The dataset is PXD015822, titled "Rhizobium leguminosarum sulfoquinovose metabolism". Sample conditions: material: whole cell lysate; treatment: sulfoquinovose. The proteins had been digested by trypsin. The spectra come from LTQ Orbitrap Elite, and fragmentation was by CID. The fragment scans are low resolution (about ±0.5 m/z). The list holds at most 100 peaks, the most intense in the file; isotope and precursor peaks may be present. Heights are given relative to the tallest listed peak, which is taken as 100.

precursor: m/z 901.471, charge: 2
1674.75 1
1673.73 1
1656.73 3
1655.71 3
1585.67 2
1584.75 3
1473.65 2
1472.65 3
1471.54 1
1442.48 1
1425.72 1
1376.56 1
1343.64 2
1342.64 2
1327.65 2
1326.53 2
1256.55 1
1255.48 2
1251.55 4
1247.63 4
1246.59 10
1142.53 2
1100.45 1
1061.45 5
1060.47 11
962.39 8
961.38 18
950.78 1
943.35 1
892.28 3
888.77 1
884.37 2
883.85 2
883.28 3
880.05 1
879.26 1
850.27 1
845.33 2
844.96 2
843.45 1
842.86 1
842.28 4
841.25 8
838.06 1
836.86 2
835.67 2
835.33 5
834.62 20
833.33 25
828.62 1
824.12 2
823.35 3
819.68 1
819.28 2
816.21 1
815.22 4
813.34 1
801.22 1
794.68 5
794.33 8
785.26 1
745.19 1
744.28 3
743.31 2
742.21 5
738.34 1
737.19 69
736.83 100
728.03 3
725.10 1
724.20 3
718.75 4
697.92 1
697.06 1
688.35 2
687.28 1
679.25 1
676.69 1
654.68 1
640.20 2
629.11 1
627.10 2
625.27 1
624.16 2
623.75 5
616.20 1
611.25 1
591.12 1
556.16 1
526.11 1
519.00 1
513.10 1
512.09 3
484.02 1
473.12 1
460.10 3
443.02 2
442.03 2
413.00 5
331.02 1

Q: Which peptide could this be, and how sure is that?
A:
  LTDPEWVKPFEELAK 99%

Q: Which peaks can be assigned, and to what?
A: 460.10 y4; 833.33 y7; 961.38 y8; 1060.47 y9; 1246.59 y10; 623.75 y10^2; 1472.65 y12; 736.83 y12^2; 794.33 y13^2; 844.96 y14^2; 742.21 b6; 841.25 b7; 1584.75 b13; 1655.71 b14; 724.20 b6-H2O; 823.35 b7-H2O; 892.28 parent-H2O^2; 725.10 b6-H2O isotope; 743.31 b6 isotope; 842.28 b7 isotope; 962.39 y8 isotope; 1061.45 y9 isotope; 1247.63 y10 isotope; 1473.65 y12 isotope; 1585.67 b13 isotope; 1656.73 b14 isotope

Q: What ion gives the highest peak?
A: It is y12^2 at m/z 736.83: the last 12 residues (PEWVKPFEELAK), charge 2+.

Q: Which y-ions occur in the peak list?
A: y4, y7, y8, y9, y10, y12, y13 and y14.

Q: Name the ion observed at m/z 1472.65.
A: m/z 1472.65 corresponds to y12, i.e. the last 12 residues (PEWVKPFEELAK), charge 1+.